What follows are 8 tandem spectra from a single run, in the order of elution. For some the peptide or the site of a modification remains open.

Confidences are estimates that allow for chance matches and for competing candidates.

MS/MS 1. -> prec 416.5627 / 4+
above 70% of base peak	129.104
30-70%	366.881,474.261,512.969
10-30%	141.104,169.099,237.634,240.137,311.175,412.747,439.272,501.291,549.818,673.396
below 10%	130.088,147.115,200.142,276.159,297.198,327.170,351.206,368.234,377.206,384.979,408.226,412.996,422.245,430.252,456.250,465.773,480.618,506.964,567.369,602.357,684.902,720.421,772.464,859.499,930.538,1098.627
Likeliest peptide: unknown

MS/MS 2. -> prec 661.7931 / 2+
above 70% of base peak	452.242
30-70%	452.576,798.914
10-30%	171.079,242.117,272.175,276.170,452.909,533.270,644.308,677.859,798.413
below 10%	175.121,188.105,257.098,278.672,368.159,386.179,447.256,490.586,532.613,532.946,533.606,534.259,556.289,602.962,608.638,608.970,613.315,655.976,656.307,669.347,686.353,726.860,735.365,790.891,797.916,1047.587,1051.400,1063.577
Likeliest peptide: no confident match

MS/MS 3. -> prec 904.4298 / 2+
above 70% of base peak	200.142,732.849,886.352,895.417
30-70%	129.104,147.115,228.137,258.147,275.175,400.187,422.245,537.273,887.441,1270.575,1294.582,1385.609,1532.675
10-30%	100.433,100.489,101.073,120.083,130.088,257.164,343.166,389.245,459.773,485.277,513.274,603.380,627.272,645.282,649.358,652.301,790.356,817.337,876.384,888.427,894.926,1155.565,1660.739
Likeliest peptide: no peptide assigned

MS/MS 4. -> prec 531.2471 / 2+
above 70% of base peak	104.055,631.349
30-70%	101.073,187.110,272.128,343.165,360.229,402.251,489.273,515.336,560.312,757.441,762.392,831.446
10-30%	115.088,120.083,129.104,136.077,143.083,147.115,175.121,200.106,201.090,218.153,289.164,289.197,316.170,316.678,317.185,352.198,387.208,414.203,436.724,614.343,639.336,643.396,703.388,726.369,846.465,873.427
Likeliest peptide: GDYSGYMIR
Reliability: 0.60
Also possible: none close
Fragment matches:
imm M	104.055
imm Y	136.077
y1	175.121
y5	639.336
y6	726.369

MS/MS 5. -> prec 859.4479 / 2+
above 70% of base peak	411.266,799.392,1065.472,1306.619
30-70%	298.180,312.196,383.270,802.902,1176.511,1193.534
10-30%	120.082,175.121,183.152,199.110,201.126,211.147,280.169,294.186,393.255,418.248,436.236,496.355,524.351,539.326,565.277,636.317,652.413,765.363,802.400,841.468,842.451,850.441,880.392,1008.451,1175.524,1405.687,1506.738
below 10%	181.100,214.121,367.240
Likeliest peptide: none found

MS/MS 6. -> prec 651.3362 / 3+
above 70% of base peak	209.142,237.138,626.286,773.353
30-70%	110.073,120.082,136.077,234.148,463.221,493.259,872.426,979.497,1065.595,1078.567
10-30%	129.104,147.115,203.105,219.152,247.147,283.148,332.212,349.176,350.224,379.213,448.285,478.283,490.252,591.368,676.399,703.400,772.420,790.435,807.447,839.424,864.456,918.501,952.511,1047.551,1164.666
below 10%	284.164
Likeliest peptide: not identified

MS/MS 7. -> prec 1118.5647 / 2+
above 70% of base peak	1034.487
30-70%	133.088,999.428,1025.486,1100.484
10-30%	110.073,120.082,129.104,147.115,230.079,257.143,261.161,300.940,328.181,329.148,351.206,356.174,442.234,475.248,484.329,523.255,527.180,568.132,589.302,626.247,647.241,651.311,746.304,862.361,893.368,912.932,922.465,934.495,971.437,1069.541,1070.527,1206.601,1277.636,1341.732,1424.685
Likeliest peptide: unidentified

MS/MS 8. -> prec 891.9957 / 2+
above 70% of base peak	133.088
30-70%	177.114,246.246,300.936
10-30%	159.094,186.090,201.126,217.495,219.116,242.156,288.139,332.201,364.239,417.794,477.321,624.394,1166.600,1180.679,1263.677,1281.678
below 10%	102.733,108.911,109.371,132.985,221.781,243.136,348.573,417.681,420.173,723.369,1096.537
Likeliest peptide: unassigned

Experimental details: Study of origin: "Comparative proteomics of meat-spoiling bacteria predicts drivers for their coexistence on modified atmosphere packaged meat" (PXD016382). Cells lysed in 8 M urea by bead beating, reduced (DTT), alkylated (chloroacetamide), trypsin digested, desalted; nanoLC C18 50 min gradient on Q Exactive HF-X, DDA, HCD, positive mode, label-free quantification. Experimental condition: material: bacterial cells; medium: meat simulation medium; time: exponential growth phase. The proteins underwent trypsin digestion. Spectra were recorded on Q Exactive HF-X using HCD fragmentation.